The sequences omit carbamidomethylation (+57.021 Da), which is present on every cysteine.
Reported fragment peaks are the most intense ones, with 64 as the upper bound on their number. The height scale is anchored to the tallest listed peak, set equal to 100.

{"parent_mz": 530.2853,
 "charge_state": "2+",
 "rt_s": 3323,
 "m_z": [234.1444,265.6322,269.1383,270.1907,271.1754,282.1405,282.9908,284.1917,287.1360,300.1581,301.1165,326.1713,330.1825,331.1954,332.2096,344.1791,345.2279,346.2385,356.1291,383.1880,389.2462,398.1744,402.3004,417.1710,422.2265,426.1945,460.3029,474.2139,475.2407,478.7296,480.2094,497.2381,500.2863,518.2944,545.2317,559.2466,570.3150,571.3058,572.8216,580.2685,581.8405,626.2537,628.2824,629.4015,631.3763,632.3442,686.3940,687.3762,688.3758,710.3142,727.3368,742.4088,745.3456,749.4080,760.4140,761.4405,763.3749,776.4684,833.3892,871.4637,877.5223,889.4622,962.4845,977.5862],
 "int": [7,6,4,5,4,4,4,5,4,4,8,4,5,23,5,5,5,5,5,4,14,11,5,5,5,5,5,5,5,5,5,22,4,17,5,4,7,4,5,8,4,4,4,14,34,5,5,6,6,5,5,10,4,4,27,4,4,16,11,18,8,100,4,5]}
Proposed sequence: AVEELETLR (99%)
Modifications: none
Elemental formula: C45H78N12O17
Theoretical neutral mass: 1058.5608 Da
Precursor error: -4.5 ppm
Bonds covered: 5 of 8
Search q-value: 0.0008
Organism: Schizosaccharomyces pombe
Precursor neutral mass: 1058.556 Da
Annotated peaks:
389.2462: y3
518.2944: y4
631.3763: y5
760.4140: y6
889.4622: y7
300.1581: b3
270.1907: y2-H2O
271.1754: y2-NH3
500.2863: y4-H2O
742.4088: y6-H2O
871.4637: y7-H2O
282.1405: b3-H2O
326.1713: internal LET-H2O
344.1791: internal LET

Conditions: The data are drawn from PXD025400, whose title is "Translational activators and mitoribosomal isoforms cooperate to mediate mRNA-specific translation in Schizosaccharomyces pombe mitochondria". Material from Schizosaccharomyces pombe 927 was analysed. Sample conditions: material: mitochondria; extract: anti-cMyc immunoprecipitate. The proteins were cleaved with trypsin. Instrument for these spectra: timsTOF Pro.